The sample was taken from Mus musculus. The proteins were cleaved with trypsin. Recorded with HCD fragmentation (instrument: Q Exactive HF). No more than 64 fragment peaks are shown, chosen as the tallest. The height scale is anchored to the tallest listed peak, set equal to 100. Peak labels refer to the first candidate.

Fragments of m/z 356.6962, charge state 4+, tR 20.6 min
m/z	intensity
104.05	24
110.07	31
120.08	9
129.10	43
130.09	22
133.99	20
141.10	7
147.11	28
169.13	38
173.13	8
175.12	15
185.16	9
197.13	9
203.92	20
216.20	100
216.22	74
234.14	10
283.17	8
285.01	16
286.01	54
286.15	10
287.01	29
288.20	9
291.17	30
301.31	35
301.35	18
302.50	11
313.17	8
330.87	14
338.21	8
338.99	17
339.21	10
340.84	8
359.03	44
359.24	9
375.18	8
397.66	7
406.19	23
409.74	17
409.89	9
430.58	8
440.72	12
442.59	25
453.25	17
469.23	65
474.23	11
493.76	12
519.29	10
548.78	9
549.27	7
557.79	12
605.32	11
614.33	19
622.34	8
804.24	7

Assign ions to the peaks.
147.11 y1 +K
234.14 y2 +S
291.17 y3 +G
406.19 y4 +D
493.76 y9(2+)
557.79 y10(2+) +Q
614.33 y11(2+) +L
409.89 y11(3+)
197.13 b2 +PV
409.74 b7(2+)
453.25 b8(2+) +S
302.50 b8(3+)
129.10 y1-18
130.09 y1-17
548.78 y10-18(2+)
549.27 y10-17(2+)
605.32 y11-18(2+)
169.13 a2
110.07 imm(H)

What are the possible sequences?
PVLQSRHSLDGSK
Estimated probability: 99%

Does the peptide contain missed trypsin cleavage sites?
The chain stayed uncut after R6, which makes 1.

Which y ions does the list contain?
y1, y2, y3, y4, y9, y10 and y11.